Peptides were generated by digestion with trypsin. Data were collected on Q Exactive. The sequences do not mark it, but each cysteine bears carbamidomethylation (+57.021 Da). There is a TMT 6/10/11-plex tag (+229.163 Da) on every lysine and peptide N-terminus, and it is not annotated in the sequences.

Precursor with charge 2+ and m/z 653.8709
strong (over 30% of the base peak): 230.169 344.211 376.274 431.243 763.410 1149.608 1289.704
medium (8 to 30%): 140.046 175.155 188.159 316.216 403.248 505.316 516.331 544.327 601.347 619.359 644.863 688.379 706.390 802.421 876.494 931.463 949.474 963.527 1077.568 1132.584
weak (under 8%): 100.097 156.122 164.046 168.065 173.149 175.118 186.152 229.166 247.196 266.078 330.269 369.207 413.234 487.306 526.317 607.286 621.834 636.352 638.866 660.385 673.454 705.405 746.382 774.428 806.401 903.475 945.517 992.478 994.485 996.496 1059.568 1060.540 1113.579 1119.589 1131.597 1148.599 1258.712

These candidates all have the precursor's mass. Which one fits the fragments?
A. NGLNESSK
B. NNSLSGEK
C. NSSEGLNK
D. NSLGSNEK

Answer: D

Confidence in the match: 99%
Fragment annotation: 376.274 is y1 +K, 505.316 is y2 +E, 619.359 is y3 +N, 706.390 is y4 +S, 763.410 is y5 +G, 876.494 is y6 +L, 963.527 is y7 +S, 344.211 is b1 +N, 431.243 is b2 +S, 544.327 is b3 +L, 601.347 is b4 +G, 688.379 is b5 +S, 802.421 is b6 +N, 931.463 is b7 +E, 487.306 is y2-H2O, 746.382 is y5-NH3, 945.517 is y7-H2O, 413.234 is b2-H2O, 526.317 is b3-H2O, 316.216 is a1, 403.248 is a2, 516.331 is a3, 660.385 is a5, 774.428 is a6, 644.863 is parent-H2O++, 230.169 is intact tag